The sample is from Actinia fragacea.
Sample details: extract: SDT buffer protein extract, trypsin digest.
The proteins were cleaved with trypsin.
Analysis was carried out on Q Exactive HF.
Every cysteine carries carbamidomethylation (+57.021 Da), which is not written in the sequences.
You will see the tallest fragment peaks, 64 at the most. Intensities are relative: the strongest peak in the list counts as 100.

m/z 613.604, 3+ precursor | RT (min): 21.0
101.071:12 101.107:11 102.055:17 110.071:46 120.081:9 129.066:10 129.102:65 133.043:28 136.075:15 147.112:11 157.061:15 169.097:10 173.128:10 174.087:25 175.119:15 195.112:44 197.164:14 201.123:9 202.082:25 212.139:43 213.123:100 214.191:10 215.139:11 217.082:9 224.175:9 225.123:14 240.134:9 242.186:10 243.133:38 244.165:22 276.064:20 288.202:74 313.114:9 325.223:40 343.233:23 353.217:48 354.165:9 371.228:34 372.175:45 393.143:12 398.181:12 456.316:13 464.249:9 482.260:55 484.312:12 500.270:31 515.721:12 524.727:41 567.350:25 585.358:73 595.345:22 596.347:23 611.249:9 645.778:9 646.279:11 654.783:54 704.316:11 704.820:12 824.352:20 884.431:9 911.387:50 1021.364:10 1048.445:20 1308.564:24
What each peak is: {"175.119": "y1 +R", "288.202": "y2 +L", "824.352": "y7", "911.387": "y8 +S", "1048.445": "y9 +H", "524.727": "y9²⁺", "1308.564": "y11 +PY", "654.783": "y11²⁺", "704.316": "y12²⁺ +V", "202.082": "b2 +NS", "515.721": "y9-H2O²⁺", "645.778": "y11-H2O²⁺", "313.114": "b3-H2O", "174.087": "a2", "398.181": "int. PYH", "102.055": "immonium E", "110.071": "immonium H", "133.043": "immonium C(cam)", "136.075": "immonium Y", "646.279": "y11-H2O²⁺ iso1", "704.820": "y12²⁺ iso1"}
Proposed peptide: NSETVPYHSSSSCDLR [almost certain]
Formula: C74H115N23O30S; Calculated monoisotopic mass: 1837.7901 Da; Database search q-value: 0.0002; Residues the ladder does not order: N1-S2, E3-T4, P6-Y7, S10-D14